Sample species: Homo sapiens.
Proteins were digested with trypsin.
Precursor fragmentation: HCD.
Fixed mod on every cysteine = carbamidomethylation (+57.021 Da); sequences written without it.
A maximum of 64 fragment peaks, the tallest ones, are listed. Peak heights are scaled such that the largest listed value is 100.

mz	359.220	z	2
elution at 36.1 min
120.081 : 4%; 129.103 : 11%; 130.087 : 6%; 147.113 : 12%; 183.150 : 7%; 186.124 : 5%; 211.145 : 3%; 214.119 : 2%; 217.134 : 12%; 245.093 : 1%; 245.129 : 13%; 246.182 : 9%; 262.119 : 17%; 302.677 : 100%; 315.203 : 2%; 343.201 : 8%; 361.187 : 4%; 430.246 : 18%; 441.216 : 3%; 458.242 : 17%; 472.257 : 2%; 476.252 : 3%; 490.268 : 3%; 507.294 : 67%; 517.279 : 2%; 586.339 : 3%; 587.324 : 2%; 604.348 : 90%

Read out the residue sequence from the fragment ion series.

For the precursor at m/z 359.220 in charge state 2+, the neutral mass is 716.425 Da.

Beginning at water plus a proton (19.018), read the y ions from the C-terminus:
y1 147.113: +128.095 = K
y2 246.182: +99.069 = V
y4 507.294: +261.112 = tentatively F + N, order unknown
y5 604.348: +97.054 = P
Last y ion to MH+: 113.08 = L/I

Start at 1.007 (a proton) and follow the b series from the N-terminus:
b2 211.145: +210.138 = tentatively L/I + P, order unknown
b4 472.257: +261.112 = tentatively F + N, order unknown
What is left from the last b ion to MH+ less water: 227.17 = tentatively K + V, order unknown

Reading, N- to C-terminus: LP(261.112 Da)VK (unresolved stretches are given as masses). Read L as L or I.

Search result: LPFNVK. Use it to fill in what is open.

- FN: calculated 261.111, observed 261.112
Its calculated mass is 716.422 Da, and the precursor gives 716.425.

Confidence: 0.95
Matched peaks:
302.677,y5++
604.348,y5
507.294,y4
458.242,internal PFNV
262.119,internal FN
245.129,internal PF
217.134,internal PF-CO
147.113,y1
129.103,y1-H2O
246.182,y2
343.201,y3-NH3
183.150,a2
130.087,y1-NH3
186.124,internal NV-CO
120.081,imm(F)
361.187,internal FNV
211.145,b2
490.268,y4-NH3
587.324,y5-NH3
214.119,internal NV
472.257,b4